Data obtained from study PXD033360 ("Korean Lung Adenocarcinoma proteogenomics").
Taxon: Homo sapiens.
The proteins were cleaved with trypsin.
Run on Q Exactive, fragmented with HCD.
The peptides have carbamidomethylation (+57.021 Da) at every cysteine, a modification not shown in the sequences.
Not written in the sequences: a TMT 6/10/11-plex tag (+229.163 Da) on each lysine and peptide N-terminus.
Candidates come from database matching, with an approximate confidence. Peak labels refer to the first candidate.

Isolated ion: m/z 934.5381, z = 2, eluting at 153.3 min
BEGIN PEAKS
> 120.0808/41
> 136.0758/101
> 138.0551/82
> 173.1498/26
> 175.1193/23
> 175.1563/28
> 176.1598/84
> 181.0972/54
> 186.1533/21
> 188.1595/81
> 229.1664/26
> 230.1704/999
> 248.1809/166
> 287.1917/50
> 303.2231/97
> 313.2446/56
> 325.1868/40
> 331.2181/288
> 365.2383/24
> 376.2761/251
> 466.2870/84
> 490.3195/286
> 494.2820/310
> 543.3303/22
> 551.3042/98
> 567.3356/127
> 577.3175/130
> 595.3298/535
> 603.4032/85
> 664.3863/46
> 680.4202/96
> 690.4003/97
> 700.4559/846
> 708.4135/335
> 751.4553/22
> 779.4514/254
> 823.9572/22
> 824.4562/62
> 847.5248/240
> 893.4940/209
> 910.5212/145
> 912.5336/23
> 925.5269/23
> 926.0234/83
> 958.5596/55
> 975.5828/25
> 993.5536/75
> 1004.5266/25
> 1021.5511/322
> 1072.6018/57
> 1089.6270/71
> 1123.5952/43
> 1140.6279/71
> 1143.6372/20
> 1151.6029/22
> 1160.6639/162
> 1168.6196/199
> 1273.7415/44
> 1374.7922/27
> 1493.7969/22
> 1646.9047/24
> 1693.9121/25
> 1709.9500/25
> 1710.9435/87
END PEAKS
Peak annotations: 376.2761: y1 +K | 490.3195: y2 +N | 603.4032: y3 +L | 700.4559: y4 +P | 847.5248: y5 +F | 975.5828: y6 +Q | 1089.6270: y7 +N | 1160.6639: y8 +A | 1273.7415: y9 +I | 1374.7922: y10 +T | 331.2181: b1 +T | 494.2820: b2 +Y | 595.3298: b3 +T | 708.4135: b4 +I | 779.4514: b5 +A | 893.4940: b6 +N | 1021.5511: b7 +Q | 1168.6196: b8 +F | 958.5596: y6-17 | 1072.6018: y7-17 | 1143.6372: y8-17 | 577.3175: b3-18 | 690.4003: b4-18 | 1004.5266: b7-17 | 1151.6029: b8-17 | 303.2231: a1 | 466.2870: a2 | 567.3356: a3 | 680.4202: a4 | 751.4553: a5 | 993.5536: a7 | 1140.6279: a8 | 925.5269: parent-18^2+ | 926.0234: parent-17^2+ | 325.1868: internal-PLN | 120.0808: imm(F) | 136.0758: imm(Y) | 230.1704: tag ion
Peptide call: TYTIANQFPLNK [99%]
Modified residues: only the fixed ones | Molecular formula: C81[13C]8H140N18[15N]2O23 | Precursor error: +0.4 ppm | Explained intensity: 83% | Backbone bonds with an ion: 11 of 11 | Protein match: Phenylalanine--tRNA ligase beta subunit (FARSB, Q9NSD9) | Protein positions: 384-395 | Species: Homo sapiens | Neutral mass: 1867.062 Da